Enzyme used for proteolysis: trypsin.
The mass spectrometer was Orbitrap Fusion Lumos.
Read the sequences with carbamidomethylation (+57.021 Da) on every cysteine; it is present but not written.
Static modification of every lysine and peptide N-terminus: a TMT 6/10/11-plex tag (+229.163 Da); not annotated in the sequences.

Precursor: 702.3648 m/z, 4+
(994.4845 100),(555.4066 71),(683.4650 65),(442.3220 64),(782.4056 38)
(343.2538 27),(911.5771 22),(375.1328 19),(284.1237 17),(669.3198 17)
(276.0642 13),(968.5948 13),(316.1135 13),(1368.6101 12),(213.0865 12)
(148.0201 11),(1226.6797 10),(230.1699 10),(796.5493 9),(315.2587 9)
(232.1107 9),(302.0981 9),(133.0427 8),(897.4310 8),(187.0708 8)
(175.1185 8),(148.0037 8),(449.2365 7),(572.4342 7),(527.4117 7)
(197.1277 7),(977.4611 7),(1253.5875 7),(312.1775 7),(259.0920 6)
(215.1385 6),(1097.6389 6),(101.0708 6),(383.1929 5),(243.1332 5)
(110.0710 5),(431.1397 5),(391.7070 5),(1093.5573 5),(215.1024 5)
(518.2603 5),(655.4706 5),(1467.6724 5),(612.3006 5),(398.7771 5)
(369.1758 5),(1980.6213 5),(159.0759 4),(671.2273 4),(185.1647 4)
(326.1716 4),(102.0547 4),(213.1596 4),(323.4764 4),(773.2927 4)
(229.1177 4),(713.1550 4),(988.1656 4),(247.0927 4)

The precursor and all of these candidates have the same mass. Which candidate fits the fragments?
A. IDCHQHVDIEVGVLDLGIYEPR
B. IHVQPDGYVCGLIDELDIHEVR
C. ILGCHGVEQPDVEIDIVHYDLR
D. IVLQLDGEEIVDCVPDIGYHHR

Answer: D
Series b and y, matched ions: 2 for A, 2 for B, 2 for C and 22 for D.

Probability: 0.99
What each peak is:
175.1185	y1 +R
312.1775	y2 +H
449.2365	y3 +H
612.3006	y4 +Y
669.3198	y5 +G
782.4056	y6 +I
391.7070	y6^2
897.4310	y7 +D
994.4845	y8 +P
1093.5573	y9 +V
1253.5875	y10 +C
1368.6101	y11 +D
1467.6724	y12 +V
343.2538	b1 +I
442.3220	b2 +V
555.4066	b3 +L
683.4650	b4 +Q
796.5493	b5 +L
911.5771	b6 +D
968.5948	b7 +G
1097.6389	b8 +E
1226.6797	b9 +E
383.1929	y6-NH3^2
977.4611	y8-NH3
315.2587	a1
527.4117	a3
655.4706	a4
159.0759	internal GE-CO
185.1647	internal VL-CO
187.0708	internal GE
197.1277	internal VP
213.0865	internal PD
213.1596	internal VL
215.1024	internal VD
215.1385	internal EI-CO
229.1177	internal LD
243.1332	internal EI
259.0920	internal EE
276.0642	internal DC
302.0981	internal DGE
316.1135	internal GEE
326.1716	internal PDI
375.1328	internal VDC
431.1397	internal DGEE
101.0708	imm Q
102.0547	imm E
110.0710	imm H
133.0427	imm C(cam)
230.1699	cleaved tag